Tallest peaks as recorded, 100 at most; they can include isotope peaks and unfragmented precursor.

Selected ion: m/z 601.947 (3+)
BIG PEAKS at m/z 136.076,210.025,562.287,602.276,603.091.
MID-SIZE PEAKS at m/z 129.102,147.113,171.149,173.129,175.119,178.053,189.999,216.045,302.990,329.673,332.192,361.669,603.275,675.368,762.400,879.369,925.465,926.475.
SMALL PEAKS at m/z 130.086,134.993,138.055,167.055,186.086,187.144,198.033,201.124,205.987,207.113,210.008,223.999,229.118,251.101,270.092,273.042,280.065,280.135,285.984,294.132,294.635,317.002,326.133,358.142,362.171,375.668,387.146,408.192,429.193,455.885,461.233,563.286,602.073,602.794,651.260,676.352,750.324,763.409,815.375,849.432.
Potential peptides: {"AM[Oxidation]REM[Oxidation]VEYSLTEGQK": "99%"}
Chemical formula: C74H122N20O28S2 | Matched intensity: 44% | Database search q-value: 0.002 | Neutral mass: 1802.819 Da | Residues whose order the peaks leave open: A1-M5, G13-Q14
Fragment matches: y1-H2O at 129.102, y1-NH3 at 130.086, Imm-Y at 136.076, y1 at 147.113, int(SL-CO) at 173.129, int(GQ) at 186.086, int(SL) at 201.124, int(VE) at 229.118, int(YS) at 251.101, b5++ at 326.133, y6-NH3++ at 329.673, y3 at 332.192, b6++ at 375.668, y4 at 461.233, y5 at 562.287, y5 13C at 563.286, b5 at 651.260, y6 at 675.368, b6 at 750.324, y7 at 762.400, y7 13C at 763.409, b7-CH4SO at 815.375, b7 at 879.369, y8 at 925.465, y8 13C at 926.475

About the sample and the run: The digesting enzyme was trypsin. How were the spectra acquired? On LTQ Orbitrap Velos, using HCD.